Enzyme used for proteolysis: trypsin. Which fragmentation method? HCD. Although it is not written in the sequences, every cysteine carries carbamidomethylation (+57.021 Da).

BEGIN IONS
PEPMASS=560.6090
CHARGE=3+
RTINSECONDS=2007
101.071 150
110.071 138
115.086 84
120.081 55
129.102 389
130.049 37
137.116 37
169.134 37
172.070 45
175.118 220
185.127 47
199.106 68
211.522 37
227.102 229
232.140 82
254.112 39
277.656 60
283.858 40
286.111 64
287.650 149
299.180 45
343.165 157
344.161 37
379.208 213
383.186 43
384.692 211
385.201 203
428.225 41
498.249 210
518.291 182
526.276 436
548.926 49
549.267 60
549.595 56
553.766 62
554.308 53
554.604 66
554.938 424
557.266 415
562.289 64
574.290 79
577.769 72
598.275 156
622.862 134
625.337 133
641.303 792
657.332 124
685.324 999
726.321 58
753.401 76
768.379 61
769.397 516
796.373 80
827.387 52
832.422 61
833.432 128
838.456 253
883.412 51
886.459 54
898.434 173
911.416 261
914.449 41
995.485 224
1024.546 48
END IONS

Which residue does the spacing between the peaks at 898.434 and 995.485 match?
Observed difference: 97.051. Matching residue: proline (P). Residue mass: 97.053.

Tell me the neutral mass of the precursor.
1678.805 Da. Working: subtract the proton mass 1.00728 from the m/z, then multiply by 3.

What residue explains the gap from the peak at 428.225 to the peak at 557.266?
Observed difference: 129.041. Matching residue: glutamate (E). Residue mass: 129.043.

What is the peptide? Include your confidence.
AAREEQPEKDFFGR
Confidence: near certain, 99%
Also possible: nothing close

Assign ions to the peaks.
{"Imm-Q": 101.071, "a2": 115.086, "Imm-F": 120.081, "y1": 175.118, "internal PE-CO": 199.106, "internal PE": 227.102, "y2": 232.140, "b3": 299.180, "b6++": 343.165, "y3": 379.208, "y6++": 385.201, "b4": 428.225, "y8++": 498.249, "y4": 526.276, "y9-NH3++": 553.766, "parent-H2O+++": 554.604, "parent-NH3+++": 554.938, "b5": 557.266, "b10++": 577.769, "y5": 641.303, "a6": 657.332, "b6": 685.324, "y6": 769.397, "y13-NH3++": 796.373, "y7": 898.434, "b8": 911.416, "y8": 995.485}

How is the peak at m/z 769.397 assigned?
The ion y6 accounts for m/z 769.397: the last 6 residues (KDFFGR), charge 1+.